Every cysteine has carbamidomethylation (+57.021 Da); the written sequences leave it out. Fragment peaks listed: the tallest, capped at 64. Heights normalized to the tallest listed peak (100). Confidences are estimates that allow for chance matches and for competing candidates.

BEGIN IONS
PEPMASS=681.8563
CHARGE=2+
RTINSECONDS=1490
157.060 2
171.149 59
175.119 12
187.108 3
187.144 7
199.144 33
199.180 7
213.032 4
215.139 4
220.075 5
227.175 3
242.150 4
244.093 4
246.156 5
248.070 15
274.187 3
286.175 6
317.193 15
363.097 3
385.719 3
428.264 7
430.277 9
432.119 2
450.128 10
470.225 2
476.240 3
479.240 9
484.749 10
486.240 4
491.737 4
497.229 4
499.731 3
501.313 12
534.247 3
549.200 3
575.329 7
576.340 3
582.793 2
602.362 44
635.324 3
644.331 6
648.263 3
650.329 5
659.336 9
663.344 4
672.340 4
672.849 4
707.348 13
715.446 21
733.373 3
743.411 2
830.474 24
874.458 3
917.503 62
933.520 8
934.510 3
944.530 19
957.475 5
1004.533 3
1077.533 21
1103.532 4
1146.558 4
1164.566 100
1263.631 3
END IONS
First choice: VVSCSDITAIAAR, confident, 99%
Mods: only the fixed ones
Molecular formula: C56H99N17O20S
Calculated mass: 1361.6973 Da
Bonds covered: 12 of 12
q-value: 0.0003
Order not fixed by the main ion series: none
Peak labels: [(171.149, "a2"), (175.119, "y1"), (187.108, "int(VS)"), (187.144, "int(IT-28)"), (199.144, "b2"), (215.139, "int(IT)"), (220.075, "int(SC-28)"), (246.156, "y2"), (248.070, "int(SC)"), (286.175, "b3"), (317.193, "y3"), (363.097, "int(CSD)"), (430.277, "y4"), (450.128, "int(SCSD)"), (501.313, "y5"), (582.793, "y11(2+)"), (602.362, "y6"), (648.263, "b6"), (672.849, "p-18(2+)"), (715.446, "y7"), (830.474, "y8"), (917.503, "y9"), (1077.533, "y10"), (1146.558, "y11-18"), (1164.566, "y11"), (1263.631, "y12")]

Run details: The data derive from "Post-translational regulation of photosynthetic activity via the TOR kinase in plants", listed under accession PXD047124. Material from Nicotiana benthamiana was analysed. Conditions of this sample: material: leaf. Protein digestion was performed with trypsin. Instrument: Q Exactive (fragmentation by HCD).